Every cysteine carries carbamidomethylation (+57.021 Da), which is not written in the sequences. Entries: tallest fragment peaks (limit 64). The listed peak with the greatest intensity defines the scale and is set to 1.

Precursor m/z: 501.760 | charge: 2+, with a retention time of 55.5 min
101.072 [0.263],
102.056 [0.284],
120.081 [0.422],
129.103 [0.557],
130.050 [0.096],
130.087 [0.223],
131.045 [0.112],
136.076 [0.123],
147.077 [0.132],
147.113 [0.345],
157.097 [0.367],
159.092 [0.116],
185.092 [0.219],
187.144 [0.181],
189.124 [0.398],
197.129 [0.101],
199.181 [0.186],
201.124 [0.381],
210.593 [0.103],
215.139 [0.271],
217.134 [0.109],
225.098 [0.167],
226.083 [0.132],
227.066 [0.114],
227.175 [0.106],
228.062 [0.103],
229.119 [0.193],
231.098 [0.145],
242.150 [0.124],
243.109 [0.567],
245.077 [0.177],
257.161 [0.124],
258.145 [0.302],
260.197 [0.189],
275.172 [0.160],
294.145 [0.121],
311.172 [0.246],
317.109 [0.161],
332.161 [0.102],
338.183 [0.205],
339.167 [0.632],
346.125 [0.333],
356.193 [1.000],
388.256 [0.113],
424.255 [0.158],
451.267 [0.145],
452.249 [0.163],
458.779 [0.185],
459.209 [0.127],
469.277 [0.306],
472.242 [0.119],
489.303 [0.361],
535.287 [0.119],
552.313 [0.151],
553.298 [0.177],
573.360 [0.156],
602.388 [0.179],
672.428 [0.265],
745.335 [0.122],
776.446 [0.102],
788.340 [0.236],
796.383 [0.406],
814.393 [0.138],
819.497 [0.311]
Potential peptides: {"QNLLTEDLG": 0.98}
PTMs: none | Monoisotopic mass: 1001.5029 Da | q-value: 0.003 | Protein match: Spectrin beta chain (LOC116290061, A0A6P8HCV3) | Specificity: one end was not made by the enzyme | Order taken from the database: Q1-N2, T5-D7, L8-G9
Explained peaks:
- y2, 189.124
- b2, 243.109
- b3, 356.193
- b4, 469.277
- b7, 814.393
- b2-H2O, 225.098
- b2-NH3, 226.083
- b3-H2O, 338.183
- b3-NH3, 339.167
- b4-H2O, 451.267
- b4-NH3, 452.249
- b5-H2O, 552.313
- b5-NH3, 553.298
- b7-H2O, 796.383
- a1, 101.072
- internal TED, 346.125
- internal LTED, 459.209
- immonium E, 102.056

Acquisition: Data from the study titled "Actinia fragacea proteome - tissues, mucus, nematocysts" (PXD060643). Source organism: Actinia fragacea. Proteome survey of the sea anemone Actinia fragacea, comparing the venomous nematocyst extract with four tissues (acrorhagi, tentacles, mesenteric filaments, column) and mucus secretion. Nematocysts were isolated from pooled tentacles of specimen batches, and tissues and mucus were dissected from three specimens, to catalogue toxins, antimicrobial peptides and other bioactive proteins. Recorded for this sample: extract: SDT buffer protein extract, trypsin digest. Proteins were proteolysed with trypsin. Instrument: Q Exactive HF, HCD.